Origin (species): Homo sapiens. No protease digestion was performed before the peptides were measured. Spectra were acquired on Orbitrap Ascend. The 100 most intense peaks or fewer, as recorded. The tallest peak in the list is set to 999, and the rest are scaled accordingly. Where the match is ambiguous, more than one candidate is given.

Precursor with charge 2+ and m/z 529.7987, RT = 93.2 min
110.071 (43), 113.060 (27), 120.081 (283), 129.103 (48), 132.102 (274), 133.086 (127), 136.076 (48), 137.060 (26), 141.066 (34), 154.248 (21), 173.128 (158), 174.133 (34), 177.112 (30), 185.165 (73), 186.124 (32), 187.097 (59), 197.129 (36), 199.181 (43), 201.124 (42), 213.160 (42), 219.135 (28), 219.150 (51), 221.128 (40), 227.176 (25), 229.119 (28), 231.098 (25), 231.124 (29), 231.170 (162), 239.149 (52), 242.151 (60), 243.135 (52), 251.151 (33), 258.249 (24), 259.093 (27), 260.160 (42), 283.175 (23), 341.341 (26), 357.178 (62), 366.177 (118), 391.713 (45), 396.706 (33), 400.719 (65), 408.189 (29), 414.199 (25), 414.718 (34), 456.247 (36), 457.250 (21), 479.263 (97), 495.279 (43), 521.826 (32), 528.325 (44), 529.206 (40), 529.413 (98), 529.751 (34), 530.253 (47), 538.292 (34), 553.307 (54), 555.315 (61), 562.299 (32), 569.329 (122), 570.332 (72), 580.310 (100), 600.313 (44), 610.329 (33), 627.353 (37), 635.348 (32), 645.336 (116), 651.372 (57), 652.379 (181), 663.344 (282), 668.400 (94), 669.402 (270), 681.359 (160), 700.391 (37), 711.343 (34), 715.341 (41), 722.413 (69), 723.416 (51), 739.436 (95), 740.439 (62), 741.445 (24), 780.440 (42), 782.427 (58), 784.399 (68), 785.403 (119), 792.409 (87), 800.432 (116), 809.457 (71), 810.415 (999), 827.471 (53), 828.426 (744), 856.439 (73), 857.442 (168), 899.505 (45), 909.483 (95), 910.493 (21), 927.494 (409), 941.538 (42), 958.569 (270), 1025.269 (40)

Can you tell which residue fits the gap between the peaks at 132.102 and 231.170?
The difference is 99.068, which corresponds to valine (V), residue mass 99.068.

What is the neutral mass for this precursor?
It is 1057.583 Da, since (m/z − 1.00728) × 2 gives that value.

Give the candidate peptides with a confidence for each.
VEHLTTFVL
Conf.: very strong
Other contenders: none in contention

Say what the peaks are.
132.102 -> y1 +L, 231.170 -> y2 +V, 229.119 -> b2 +VE, 366.177 -> b3 +H, 479.263 -> b4 +L, 580.310 -> b5 +T, 681.359 -> b6 +T, 828.426 -> b7 +F, 414.718 -> b7²⁺, 927.494 -> b8 +V, 213.160 -> y2-H2O, 562.299 -> b5-H2O, 663.344 -> b6-H2O, 810.415 -> b7-H2O, 909.483 -> b8-H2O, 201.124 -> a2, 800.432 -> a7, 899.505 -> a8, 251.151 -> internal-HL, 110.071 -> imm. H, 120.081 -> imm. F, 910.493 -> b8-H2O+i

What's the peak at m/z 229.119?
The signal at m/z 229.119 is annotated b2: the first 2 residues (VE), charge 1+.

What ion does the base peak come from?
m/z 810.415 is b7-H2O: the first 7 residues (VEHLTTF), charge 1+ after loss of water.